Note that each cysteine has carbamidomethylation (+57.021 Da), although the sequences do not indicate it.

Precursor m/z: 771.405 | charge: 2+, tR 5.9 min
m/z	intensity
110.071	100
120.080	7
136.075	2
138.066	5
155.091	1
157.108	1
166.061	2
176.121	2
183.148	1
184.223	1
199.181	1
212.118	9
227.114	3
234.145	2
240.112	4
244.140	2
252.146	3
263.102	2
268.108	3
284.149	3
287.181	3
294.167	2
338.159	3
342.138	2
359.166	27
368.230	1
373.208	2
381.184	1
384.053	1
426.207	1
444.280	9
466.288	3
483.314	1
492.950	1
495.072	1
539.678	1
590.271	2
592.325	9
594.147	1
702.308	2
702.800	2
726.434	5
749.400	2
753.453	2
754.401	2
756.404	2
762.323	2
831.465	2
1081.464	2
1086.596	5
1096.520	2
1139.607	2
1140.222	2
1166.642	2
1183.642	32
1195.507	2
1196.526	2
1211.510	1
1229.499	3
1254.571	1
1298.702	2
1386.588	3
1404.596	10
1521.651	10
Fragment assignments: 831.465 y8 | 1086.596 y11 +PAS | 1183.642 y12 +P | 592.325 y12^2 | 244.140 b2 +SR | 359.166 b3 +D | 157.108 y1-H2O | 227.114 b2-NH3 | 342.138 b3-NH3 | 426.207 b9-H2O^2
Best candidate: SRDPPASASQVTGIR
How sure: 0.90
PTMs: none
Molecular formula: C63H108N22O23
Intensity explained: 25%
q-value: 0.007
Neutral mass: 1540.795 Da
Stretches of unproven order: S1-R2, P5-S7, A8-R15

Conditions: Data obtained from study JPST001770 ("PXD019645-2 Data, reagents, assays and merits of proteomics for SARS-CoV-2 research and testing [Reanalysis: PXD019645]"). The protein sample was treated with trypsin for digestion. Spectra from Orbitrap Fusion Lumos.